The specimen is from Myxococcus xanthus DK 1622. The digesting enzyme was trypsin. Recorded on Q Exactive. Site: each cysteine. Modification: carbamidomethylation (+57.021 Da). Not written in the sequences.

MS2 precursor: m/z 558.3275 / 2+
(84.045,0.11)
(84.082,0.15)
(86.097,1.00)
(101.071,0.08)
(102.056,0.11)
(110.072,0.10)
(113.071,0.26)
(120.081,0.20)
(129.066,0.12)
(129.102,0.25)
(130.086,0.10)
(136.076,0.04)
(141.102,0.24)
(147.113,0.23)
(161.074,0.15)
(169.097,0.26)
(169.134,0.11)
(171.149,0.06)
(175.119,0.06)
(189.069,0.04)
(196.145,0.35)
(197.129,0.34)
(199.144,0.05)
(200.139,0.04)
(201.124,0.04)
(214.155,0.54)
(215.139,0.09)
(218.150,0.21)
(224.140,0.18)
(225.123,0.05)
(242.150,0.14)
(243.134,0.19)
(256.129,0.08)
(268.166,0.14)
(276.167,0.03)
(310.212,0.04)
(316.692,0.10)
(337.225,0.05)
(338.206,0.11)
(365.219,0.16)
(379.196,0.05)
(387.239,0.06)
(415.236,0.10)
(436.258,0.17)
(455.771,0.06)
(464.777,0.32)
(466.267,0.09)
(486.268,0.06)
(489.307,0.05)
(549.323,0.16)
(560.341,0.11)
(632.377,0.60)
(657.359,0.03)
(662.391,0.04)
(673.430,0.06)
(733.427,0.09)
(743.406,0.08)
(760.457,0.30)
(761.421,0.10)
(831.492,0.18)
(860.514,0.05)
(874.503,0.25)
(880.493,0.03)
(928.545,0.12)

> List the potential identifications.
QILEPVAFAK [very strong]

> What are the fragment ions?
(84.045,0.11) [Imm-E-H2O]
(84.082,0.15) [Imm-K-NH3]
(86.097,1.00) [Imm-L/I]
(101.071,0.08) [a1]
(102.056,0.11) [Imm-E]
(110.072,0.10) [unassigned]
(113.071,0.26) [unassigned]
(120.081,0.20) [Imm-F]
(129.066,0.12) [unassigned]
(129.102,0.25) [y1-H2O]
(130.086,0.10) [y1-NH3]
(136.076,0.04) [unassigned]
(141.102,0.24) [unassigned]
(147.113,0.23) [y1]
(161.074,0.15) [unassigned]
(169.097,0.26) [unassigned]
(169.134,0.11) [int PV-CO]
(171.149,0.06) [unassigned]
(175.119,0.06) [unassigned]
(189.069,0.04) [unassigned]
(196.145,0.35) [unassigned]
(197.129,0.34) [int PV]
(199.144,0.05) [unassigned]
(200.139,0.04) [y2-H2O]
(201.124,0.04) [y2-NH3]
(214.155,0.54) [a2]
(215.139,0.09) [int LE-CO]
(218.150,0.21) [y2]
(224.140,0.18) [b2-H2O]
(225.123,0.05) [b2-NH3]
(242.150,0.14) [b2]
(243.134,0.19) [int LE]
(256.129,0.08) [unassigned]
(268.166,0.14) [y5^2+]
(276.167,0.03) [unassigned]
(310.212,0.04) [unassigned]
(316.692,0.10) [y6^2+]
(337.225,0.05) [b3-H2O]
(338.206,0.11) [b3-NH3]
(365.219,0.16) [y3]
(379.196,0.05) [unassigned]
(387.239,0.06) [unassigned]
(415.236,0.10) [int PVAF]
(436.258,0.17) [y4]
(455.771,0.06) [unassigned]
(464.777,0.32) [unassigned]
(466.267,0.09) [b4-H2O]
(486.268,0.06) [int PVAFA]
(489.307,0.05) [unassigned]
(549.323,0.16) [precursor-H2O^2+]
(560.341,0.11) [unassigned]
(632.377,0.60) [y6]
(657.359,0.03) [unassigned]
(662.391,0.04) [b6-H2O]
(673.430,0.06) [unassigned]
(733.427,0.09) [b7-H2O]
(743.406,0.08) [y7-H2O]
(760.457,0.30) [unassigned]
(761.421,0.10) [y7]
(831.492,0.18) [unassigned]
(860.514,0.05) [unassigned]
(874.503,0.25) [y8]
(880.493,0.03) [b8-H2O]
(928.545,0.12) [unassigned]

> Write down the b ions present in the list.
b2.